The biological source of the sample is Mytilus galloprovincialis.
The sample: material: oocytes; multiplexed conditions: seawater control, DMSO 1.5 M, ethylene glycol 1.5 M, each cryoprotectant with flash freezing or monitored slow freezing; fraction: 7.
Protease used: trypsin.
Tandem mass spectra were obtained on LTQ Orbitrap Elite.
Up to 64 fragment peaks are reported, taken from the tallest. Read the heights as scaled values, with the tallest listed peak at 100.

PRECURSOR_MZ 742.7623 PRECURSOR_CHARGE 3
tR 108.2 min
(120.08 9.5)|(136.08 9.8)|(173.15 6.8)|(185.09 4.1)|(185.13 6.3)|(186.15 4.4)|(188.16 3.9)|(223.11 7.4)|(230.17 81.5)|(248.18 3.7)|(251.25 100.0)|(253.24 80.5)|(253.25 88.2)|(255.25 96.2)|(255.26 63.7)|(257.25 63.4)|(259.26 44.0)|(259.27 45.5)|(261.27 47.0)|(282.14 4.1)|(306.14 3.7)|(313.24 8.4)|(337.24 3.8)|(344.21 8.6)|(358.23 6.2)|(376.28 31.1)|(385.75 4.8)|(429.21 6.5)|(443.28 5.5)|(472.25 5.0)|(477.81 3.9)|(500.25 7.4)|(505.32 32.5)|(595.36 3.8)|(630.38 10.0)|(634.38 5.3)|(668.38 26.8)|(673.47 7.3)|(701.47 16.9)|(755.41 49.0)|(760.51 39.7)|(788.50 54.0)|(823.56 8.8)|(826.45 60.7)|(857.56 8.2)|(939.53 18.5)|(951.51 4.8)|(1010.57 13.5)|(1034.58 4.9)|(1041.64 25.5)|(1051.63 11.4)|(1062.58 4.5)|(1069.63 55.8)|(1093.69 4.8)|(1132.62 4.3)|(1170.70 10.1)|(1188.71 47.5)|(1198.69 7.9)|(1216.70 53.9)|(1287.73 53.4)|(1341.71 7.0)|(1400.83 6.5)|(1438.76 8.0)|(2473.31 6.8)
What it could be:
* (tmt)-NK(tmt)SPPSFAIASYEK(tmt) (99%)
Mods: a TMT 6/10/11-plex tag on the N-terminus, a TMT 6/10/11-plex tag on K2 and a TMT 6/10/11-plex tag on K14; Calculated mass: 2225.2665 Da; Error: -0.6 ppm; Share of listed intensity explained: 46%; Protein match: Cadherin domain-containing protein (MGAL_10B028707, A0A8B6GLY9); Protein positions: 346-359; Species: Mytilus galloprovincialis; Precursor neutral mass: 2225.265 Da; Order not fixed by the main ion series: P5-S6
Peak assignments: 120.08 [imm F] | 136.08 [imm Y] | 230.17 [cleaved tag] | 282.14 [internal-SPP] | 306.14 [internal-SFA] | 344.21 [b1] | 376.28 [y1] | 385.75 [b3-H2O 2+] | 429.21 [internal-PPSF] | 443.28 [b4 2+] | 500.25 [internal-PPSFA] | 505.32 [y2] | 668.38 [y3] | 673.47 [a2] | 701.47 [b2] | 755.41 [y4] | 760.51 [a3] | 788.50 [b3] | 826.45 [y5] | 939.53 [y6] | 1010.57 [y7] | 1041.64 [a6] | 1051.63 [b6-H2O] | 1069.63 [b6] | 1188.71 [a7] | 1198.69 [b7-H2O] | 1216.70 [b7] | 1400.83 [b9]